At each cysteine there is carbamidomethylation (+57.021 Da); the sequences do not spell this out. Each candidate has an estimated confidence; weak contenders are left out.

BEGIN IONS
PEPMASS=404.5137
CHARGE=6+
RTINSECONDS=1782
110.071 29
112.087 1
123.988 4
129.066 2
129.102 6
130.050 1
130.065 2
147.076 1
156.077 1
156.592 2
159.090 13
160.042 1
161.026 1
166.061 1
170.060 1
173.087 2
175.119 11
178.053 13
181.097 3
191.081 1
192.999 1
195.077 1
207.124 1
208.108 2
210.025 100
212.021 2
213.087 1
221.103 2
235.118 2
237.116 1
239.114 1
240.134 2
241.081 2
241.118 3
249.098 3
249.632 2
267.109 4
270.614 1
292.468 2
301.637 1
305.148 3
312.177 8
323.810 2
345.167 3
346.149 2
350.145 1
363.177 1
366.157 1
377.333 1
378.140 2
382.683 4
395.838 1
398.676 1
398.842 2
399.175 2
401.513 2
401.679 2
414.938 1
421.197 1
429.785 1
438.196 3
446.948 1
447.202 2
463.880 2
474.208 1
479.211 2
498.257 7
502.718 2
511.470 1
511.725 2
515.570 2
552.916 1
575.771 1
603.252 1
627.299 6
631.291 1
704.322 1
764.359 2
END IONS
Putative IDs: {"QPHQEEEHEQKEEHEWHR": "near certain"}
Error: -4.0 ppm
Share of listed intensity explained: 40%
Measured neutral mass: 2421.039 Da
Order not fixed by the main ion series: Q1-H3, Q4-E7, E9-Q10
Peak assignments: imm H = 110.07 | imm W = 159.09 | y_1 = 175.12 | y_2 = 312.18 | y_3 = 498.26 | y_4 = 627.30 | y_5^2 = 382.68 | y_4-H2O^2 = 305.15 | y_6-H2O^2 = 438.20 | b_3-H2O = 345.17 | y_3-NH3^2 = 241.12 | y_7-H2O^2 = 502.72 | b_3-H2O^2 = 173.09 | y_6^2 = 447.20 | prec-H2O^6 = 401.51 | y_7^2 = 511.73 | b_3-NH3 = 346.15 | y_2^2 = 156.59 | y_3^2 = 249.63 | y_5 = 764.36 | y_11^3 = 515.57 | b_2-H2O = 208.11 | prec-NH3^6 = 401.68 | y_8^2 = 575.77 | b_5-NH3 = 603.25 | y_10^2 = 704.32 | b_4-NH3 = 474.21 | b_3 = 363.18 | y_9-NH3^2 = 631.29 | b_6-H2O^2 = 366.16 | imm R-NH3 = 112.09 | b_5-H2O^2 = 301.64 | b_4-H2O^2 = 237.12

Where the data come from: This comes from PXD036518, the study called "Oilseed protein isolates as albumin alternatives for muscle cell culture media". Sample conditions: organism: Glycine max; material: soybean protein isolate; extract: alkaline extraction, acid precipitation, soluble at pH 7.2, ultrafiltration 3 kDa. Peptides were generated by digestion with trypsin. The mass spectrometer used was Orbitrap Exploris 480, with HCD as the fragmentation method.